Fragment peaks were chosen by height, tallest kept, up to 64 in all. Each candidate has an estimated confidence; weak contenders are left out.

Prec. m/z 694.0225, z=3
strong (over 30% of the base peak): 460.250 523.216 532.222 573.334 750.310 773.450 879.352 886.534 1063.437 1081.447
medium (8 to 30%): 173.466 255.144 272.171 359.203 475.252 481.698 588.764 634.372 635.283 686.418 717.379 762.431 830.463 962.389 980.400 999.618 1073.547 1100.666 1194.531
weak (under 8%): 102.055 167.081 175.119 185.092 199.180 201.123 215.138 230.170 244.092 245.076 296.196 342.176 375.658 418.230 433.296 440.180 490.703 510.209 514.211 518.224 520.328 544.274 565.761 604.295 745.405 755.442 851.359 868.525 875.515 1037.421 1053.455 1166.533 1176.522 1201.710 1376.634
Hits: {"(tmt)-GMGC(cam)DETTLISILTSPR": "99%"}
Molecular formula: C84[13C]4H151N22[15N]O30S2
Calculated monoisotopic mass: 2079.0543 Da
Error: -4.2 ppm
Share of listed intensity explained: 73%
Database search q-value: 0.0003
Stretches of unproven order: G1-M2
Interpreted peaks:
  175.12 y1
  272.17 y2
  359.20 y3
  460.25 y4
  573.33 y5
  686.42 y6
  773.45 y7
  886.53 y8
  999.62 y9
  1100.67 y10
  1201.71 y11
  418.23 b2
  475.25 b3
  635.28 b4
  750.31 b5
  879.35 b6
  980.40 b7
  1081.45 b8
  1194.53 b9
  255.14 y2-NH3
  342.18 y3-NH3
  755.44 y7-H2O
  868.53 y8-H2O
  962.39 b7-H2O
  1063.44 b8-H2O
  1176.52 b9-H2O
  1376.63 b11-H2O
  851.36 a6
  1053.46 a8
  1166.53 a9
  167.08 internal SP-H2O
  185.09 internal SP
  201.12 internal IS
  215.14 internal TL
  245.08 internal DE
  102.06 E immonium
  230.17 whole tag

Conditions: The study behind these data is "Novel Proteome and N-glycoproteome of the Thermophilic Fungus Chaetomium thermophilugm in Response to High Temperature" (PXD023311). The biological material was derived from Thermochaetoides thermophila. Sample details: strain: CGMCC 3.17990; material: mycelium; medium: CCM medium; time: 3 days growth; temperature: 30, 50 and 55 °C mixed in one TMT set; fraction: 11. Digestion was done with trypsin. MS/MS on Q Exactive Plus, fragmentation by HCD.